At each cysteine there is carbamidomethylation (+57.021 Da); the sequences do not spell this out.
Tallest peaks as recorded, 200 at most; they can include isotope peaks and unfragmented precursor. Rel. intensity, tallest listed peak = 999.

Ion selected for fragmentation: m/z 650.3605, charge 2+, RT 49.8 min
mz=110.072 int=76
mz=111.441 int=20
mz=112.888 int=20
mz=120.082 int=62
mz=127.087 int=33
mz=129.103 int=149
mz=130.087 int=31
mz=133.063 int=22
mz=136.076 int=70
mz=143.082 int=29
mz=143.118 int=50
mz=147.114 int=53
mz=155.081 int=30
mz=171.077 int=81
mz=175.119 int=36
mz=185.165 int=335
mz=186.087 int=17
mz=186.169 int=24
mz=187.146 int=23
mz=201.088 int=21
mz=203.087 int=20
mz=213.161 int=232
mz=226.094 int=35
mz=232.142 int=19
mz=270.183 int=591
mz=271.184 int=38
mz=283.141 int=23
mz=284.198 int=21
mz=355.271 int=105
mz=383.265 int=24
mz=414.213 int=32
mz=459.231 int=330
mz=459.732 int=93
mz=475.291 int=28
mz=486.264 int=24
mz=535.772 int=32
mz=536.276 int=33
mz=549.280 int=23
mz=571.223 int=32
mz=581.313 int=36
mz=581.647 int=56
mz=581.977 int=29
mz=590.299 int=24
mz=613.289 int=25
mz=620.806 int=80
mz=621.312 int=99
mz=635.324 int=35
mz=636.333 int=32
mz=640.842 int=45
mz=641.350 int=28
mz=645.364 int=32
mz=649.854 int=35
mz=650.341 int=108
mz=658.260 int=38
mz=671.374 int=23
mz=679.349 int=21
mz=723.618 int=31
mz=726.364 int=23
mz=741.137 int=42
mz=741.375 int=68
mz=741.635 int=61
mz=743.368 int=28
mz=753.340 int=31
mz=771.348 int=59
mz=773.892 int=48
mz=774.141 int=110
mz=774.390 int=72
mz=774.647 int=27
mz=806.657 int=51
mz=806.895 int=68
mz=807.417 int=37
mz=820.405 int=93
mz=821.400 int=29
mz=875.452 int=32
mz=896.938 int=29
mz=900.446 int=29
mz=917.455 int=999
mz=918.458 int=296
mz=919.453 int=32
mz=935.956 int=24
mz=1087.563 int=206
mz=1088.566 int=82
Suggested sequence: VIGLPGQCQSIK 99%
PTMs: only the fixed ones
Monoisotopic mass: 1298.7017 Da
Mass error: +3.7 ppm
Explained intensity: 64%
Cleavages seen: 7 of 11
Organism: Pogona vitticeps
Precursor neutral mass: 1298.706 Da
Marked peaks: 147.114 y1, 475.291 y4, 635.324 y5, 820.405 y7, 917.455 y8, 459.231 y8^2, 1087.563 y10, 213.161 b2, 270.183 b3, 383.265 b4, 129.103 y1-H2O, 130.087 y1-NH3, 535.772 y10-NH3^2, 807.417 b8-H2O, 185.165 a2, 355.271 a4, 127.087 internal PG-CO, 155.081 internal PG, 186.087 internal GQ, 283.141 internal PGQ, 284.198 internal IGL, 186.169 a2 iso1, 271.184 b3 iso1, 459.732 y8^2 iso1, 536.276 y10-NH3^2 iso1, 918.458 y8 iso1, 919.453 y8 iso2, 1088.566 y10 iso1

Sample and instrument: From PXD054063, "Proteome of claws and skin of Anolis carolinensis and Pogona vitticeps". Species listed for the study: Anolis carolinensis and Pogona vitticeps. The sample: material: back skin. Digestion of the proteins employed trypsin. Instrument: Orbitrap Exploris 480, HCD.